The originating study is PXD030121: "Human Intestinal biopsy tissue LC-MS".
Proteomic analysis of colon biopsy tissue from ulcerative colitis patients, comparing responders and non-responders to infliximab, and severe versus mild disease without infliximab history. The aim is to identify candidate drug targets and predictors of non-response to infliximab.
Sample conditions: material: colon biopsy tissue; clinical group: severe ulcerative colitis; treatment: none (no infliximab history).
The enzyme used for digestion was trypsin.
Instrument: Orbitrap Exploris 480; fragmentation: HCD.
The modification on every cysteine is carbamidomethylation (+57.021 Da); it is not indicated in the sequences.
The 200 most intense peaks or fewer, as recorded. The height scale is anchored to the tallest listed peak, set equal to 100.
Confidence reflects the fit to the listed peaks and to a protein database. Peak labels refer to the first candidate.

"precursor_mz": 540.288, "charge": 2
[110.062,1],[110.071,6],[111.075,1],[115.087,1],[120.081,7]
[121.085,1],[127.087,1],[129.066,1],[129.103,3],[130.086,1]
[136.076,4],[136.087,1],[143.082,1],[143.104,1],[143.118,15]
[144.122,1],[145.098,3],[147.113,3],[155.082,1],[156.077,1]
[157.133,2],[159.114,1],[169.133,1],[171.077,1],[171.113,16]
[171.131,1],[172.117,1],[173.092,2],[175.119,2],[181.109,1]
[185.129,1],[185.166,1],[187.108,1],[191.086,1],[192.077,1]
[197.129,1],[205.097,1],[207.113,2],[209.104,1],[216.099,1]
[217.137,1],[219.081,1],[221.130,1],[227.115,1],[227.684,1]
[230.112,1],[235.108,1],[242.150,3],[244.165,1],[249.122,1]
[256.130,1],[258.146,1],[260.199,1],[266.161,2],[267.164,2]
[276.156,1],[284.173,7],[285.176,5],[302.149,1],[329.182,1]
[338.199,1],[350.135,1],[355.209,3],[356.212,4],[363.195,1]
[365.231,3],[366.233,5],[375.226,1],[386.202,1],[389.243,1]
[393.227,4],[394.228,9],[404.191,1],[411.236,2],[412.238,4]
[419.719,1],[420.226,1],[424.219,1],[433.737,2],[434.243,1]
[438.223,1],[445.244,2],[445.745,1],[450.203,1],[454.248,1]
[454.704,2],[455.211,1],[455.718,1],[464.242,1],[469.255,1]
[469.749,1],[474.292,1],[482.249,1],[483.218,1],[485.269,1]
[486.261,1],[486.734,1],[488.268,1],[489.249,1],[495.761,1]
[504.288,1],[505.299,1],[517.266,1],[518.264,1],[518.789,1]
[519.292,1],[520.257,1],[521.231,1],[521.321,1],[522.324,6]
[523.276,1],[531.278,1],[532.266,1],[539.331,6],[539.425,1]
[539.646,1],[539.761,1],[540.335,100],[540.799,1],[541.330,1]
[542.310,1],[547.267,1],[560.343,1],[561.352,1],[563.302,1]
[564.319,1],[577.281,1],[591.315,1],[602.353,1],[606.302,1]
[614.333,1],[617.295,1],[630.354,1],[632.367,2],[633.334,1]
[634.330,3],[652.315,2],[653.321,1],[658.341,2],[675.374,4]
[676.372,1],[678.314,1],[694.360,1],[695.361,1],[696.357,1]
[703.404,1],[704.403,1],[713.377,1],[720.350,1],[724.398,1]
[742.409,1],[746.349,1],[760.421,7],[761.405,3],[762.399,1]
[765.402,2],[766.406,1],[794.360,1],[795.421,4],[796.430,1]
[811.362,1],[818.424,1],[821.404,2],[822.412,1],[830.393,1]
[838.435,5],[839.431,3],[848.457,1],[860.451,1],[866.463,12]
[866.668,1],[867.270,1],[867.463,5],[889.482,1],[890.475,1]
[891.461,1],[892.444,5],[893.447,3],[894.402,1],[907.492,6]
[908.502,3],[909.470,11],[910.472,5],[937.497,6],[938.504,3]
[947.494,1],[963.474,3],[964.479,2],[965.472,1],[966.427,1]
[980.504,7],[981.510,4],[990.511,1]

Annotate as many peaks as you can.
m/z 147.113: y1+ +K
m/z 276.156: y2+ +E
m/z 389.243: y3+ +L
m/z 560.343: y4+ +K(+43.01)
m/z 675.374: y5+ +D
m/z 838.435: y6+ +Y
m/z 419.719: y6++
m/z 909.470: y7+ +A
m/z 980.504: y8+ +A
m/z 171.113: b2+ +VA
m/z 242.150: b3+ +A
m/z 129.103: y1-H2O+
m/z 130.086: y1-NH3+
m/z 258.146: y2-H2O+
m/z 658.341: y5-NH3+
m/z 329.182: y5-H2O++
m/z 821.404: y6-NH3+
m/z 891.461: y7-H2O+
m/z 892.444: y7-NH3+
m/z 963.474: y8-NH3+
m/z 482.249: y8-NH3++
m/z 143.118: a2+
m/z 350.135: int AYD
m/z 450.203: int YDK(+43.01)
m/z 136.076: Y immonium
m/z 144.122: a2+ iso1
m/z 172.117: b2+ iso1
m/z 676.372: y5+ iso1
m/z 822.412: y6-NH3+ iso1
m/z 839.431: y6+ iso1
m/z 893.447: y7-NH3+ iso1
m/z 910.472: y7+ iso1
m/z 964.479: y8-NH3+ iso1
m/z 981.510: y8+ iso1

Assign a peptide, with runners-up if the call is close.
  VAAYDK(+43.01)LEK | fairly high, 90%

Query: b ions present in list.
b2 and b3.

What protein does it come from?
Myosin-9 (MYH9, P35579), residues 1405 to 1413.

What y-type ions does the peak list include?
y1, y2, y3, y4, y5, y6, y7 and y8.

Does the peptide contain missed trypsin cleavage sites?
Missed sites: 0.